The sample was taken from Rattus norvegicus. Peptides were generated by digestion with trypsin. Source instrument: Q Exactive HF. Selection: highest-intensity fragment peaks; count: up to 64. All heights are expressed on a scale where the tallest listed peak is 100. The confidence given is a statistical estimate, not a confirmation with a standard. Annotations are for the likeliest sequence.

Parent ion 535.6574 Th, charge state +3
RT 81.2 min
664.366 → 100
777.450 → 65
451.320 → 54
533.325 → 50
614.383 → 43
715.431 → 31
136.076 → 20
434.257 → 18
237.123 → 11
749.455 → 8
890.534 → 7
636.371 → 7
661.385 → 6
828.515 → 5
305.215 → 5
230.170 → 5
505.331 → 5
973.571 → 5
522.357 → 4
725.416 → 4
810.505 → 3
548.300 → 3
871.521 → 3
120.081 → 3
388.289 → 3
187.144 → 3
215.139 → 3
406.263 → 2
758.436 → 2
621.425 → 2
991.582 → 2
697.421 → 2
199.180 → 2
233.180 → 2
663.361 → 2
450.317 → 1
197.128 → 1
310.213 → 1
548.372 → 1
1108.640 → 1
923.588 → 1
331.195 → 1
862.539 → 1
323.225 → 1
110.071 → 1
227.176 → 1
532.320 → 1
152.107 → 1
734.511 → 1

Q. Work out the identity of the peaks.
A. y1 (451.320), y2 (614.383), y3 (715.431), y4 (828.515), b1 (434.257), b2 (533.325), b3 (664.366), b4 (777.450), b5 (890.534), b6 (991.582), y3-H2O (697.421), y4-H2O (810.505), y5-H2O (923.588), b6-H2O (973.571), a1 (406.263), a2 (505.331), a3 (636.371), a4 (749.455), a5 (862.539), internal-LT-CO (187.144), internal-LT-H2O (197.128), internal-LL-CO (199.180), internal-LT (215.139), internal-LL (227.176), Y immonium (136.076), cleaved tag (305.215)

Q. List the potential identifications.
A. [TMTpro]-EVMLLTYK[TMTpro]
Conf.: 99%
Probable co-eluting peptide: [TMTpro]-QDLPILVAK[TMTpro], 3+, precursor 535.68. Ions: y2 (522.357), b2 (548.300), y3 (621.425), b3 (661.385), y4 (734.511), b4 (758.436), b5 (871.521)